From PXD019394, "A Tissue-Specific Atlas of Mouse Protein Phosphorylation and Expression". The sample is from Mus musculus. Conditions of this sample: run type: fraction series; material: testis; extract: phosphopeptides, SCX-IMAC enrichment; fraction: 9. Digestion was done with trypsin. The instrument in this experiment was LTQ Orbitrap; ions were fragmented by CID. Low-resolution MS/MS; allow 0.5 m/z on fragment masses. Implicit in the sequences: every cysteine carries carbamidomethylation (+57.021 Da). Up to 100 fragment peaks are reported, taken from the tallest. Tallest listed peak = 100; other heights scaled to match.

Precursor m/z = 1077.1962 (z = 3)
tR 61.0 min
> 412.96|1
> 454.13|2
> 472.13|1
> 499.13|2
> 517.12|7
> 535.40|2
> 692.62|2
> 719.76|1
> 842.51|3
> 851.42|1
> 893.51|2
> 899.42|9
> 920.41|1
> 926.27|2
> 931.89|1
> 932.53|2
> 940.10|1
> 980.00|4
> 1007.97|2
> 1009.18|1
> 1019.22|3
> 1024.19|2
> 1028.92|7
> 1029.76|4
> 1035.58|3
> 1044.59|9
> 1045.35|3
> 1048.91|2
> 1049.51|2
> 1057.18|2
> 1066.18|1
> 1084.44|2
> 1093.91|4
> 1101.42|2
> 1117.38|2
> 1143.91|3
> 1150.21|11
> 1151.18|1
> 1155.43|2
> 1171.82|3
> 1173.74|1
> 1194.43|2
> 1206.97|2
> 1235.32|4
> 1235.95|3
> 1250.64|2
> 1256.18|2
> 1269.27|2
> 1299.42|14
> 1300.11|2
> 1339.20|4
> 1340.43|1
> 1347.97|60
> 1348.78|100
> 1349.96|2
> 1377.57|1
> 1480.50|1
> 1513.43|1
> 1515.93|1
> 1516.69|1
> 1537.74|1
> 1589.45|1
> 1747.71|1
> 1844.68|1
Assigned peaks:
1028.92 → y19++
1093.91 → y20++ +E
1150.21 → y21++ +I
1235.32 → y23++ +GL
1347.97 → y25++ +PE
899.42 → y25+++
535.40 → b6
1019.22 → b30+++
980.00 → y19-H3PO4++
1101.42 → y21-H3PO4++
1339.20 → y25-H2O++
517.12 → b6-H2O
1155.43 → b12-H2O
1299.42 → y25-H3PO4++ or y24++
Rank 1: GFGSSVPEGLIEPDSMASAASALHLLS(ph)PRPR
Chance of being right: 65%
Alternatives: GFGSSVPEGLIEPDSMASAAS(ph)ALHLLSPRPR (10%); GFGSSVPEGLIEPDS(ph)MASAASALHLLSPRPR (10%); GFGSSVPEGLIEPDSMAS(ph)AASALHLLSPRPR (5%)
The site of the modification is ambiguous.
From protein: Enhancer of mRNA-decapping protein 4 (Edc4, G5E896)
Organism: Mus musculus
Observed mass: 3228.567 Da